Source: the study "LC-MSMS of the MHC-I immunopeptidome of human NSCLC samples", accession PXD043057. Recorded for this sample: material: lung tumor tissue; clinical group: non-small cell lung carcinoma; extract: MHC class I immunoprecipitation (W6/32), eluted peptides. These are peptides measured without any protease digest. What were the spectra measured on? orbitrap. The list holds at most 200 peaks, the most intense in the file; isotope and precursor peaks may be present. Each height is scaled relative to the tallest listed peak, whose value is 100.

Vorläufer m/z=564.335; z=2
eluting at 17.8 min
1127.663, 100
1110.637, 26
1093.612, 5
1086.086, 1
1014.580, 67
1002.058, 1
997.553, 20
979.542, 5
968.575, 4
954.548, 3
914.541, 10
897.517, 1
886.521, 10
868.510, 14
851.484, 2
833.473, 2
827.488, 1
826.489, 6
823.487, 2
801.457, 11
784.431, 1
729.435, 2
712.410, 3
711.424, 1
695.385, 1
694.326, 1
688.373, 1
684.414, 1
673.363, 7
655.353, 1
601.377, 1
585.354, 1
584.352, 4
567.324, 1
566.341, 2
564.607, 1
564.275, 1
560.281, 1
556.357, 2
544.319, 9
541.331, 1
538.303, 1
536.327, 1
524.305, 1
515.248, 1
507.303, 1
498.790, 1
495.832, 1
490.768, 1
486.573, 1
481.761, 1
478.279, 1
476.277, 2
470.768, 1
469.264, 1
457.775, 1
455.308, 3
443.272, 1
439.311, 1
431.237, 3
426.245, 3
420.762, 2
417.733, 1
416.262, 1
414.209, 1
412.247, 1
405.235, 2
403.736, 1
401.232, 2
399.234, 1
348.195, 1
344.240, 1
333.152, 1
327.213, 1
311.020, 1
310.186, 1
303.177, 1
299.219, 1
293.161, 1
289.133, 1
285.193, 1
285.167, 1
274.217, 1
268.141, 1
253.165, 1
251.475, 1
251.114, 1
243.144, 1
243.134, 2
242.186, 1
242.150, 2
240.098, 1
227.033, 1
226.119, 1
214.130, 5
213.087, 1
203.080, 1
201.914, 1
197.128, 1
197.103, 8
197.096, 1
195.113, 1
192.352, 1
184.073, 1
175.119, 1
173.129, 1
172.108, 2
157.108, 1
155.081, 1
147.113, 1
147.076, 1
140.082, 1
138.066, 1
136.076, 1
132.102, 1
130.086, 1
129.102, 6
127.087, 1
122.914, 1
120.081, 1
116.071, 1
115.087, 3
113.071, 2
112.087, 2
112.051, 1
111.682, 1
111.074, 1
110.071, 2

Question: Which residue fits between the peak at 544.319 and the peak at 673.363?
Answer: The interval measures 129.044 and matches glutamate (E), residue mass 129.043.

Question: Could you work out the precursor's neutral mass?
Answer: 1126.655 Da, obtained as 2 × (m/z − 1.00728).

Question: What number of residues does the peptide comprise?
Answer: 9 residues.

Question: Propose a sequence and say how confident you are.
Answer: GRLKEQRQL (prob. 99%)

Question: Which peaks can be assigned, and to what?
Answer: 112.087 immonium R-NH3, 132.102 y1+, 197.103 b2-NH3+, 214.130 b2+, 242.150 y2-H2O+, 243.134 y2-NH3+, 299.219 a3+, 310.186 b3-NH3+, 327.213 b3+, 348.195 b6-NH3++, 399.234 y3-NH3+, 401.232 y6++, 414.209 internal-EQR, 416.262 y3+, 426.245 b7-NH3++, 455.308 b4+, 457.775 y7++, 498.790 b8++, 544.319 y4+, 556.357 a5+, 566.341 b5-H2O+, 567.324 b5-NH3+, 584.352 b5+, 585.354 b5+ isotope, 655.353 y5-H2O+, 673.363 y5+, 684.414 a6+, 695.385 b6-NH3+, 712.410 b6+, 784.431 y6-NH3+, 801.457 y6+, 851.484 b7-NH3+, 868.510 b7+, 897.517 y7-NH3+, 914.541 y7+, 979.542 b8-NH3+, 1127.663 prec+

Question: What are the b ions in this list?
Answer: b2, b3, b4, b5, b6, b7 and b8.

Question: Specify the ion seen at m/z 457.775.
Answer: The identity of the m/z 457.775 peak is y7++: the last 7 residues (LKEQRQL), charge 2+.